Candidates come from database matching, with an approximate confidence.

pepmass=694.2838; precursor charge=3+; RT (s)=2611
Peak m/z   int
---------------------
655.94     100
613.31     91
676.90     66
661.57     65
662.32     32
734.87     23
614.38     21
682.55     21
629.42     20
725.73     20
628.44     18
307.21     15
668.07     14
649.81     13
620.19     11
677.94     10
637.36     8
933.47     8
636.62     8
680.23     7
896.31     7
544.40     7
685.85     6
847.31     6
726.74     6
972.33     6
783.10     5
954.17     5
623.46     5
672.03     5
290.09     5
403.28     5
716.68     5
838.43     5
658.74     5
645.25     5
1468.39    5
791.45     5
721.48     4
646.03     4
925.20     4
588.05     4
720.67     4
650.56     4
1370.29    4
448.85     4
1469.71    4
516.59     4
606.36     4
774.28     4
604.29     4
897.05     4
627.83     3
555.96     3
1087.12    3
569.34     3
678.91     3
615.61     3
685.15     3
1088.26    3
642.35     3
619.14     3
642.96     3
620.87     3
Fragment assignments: 290.09 is y2; 307.21 is y5²⁺; 403.28 is y3; 448.85 is y8-H3PO4²⁺; 544.40 is b9²⁺; 613.31 is y5; 614.38 is y5+i; 627.83 is b10²⁺; 629.42 is b11-H3PO4²⁺; 645.25 is y11-H3PO4²⁺; 661.57 is p-H3PO4³⁺; 725.73 is b12-H2O²⁺; 734.87 is b12²⁺; 847.31 is b15-H3PO4²⁺; 933.47 is y15²⁺; 972.33 is b8; 1468.39 is b12
Interpretation: SQS[Phospho]SHSYDDS[Phospho]TLPLIDR
Est. probability: 30%
Also possible: SQSS[Phospho]HSYDDS[Phospho]TLPLIDR (20%); S[Phospho]QSSHSYDDS[Phospho]TLPLIDR (10%); SQSSHS[Phospho]YDDS[Phospho]TLPLIDR (10%)
Same sequence; the site is what is uncertain.

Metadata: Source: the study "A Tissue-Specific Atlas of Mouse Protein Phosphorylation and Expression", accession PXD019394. In terms of species, the sample is from Mus musculus. Sample conditions: run type: fraction series; material: testis; extract: phosphopeptides, SCX-IMAC enrichment; fraction: 5. The proteins were cleaved with trypsin. Acquisition details: instrument LTQ Orbitrap, fragmentation CID. Fragment tolerance: 0.5 m/z.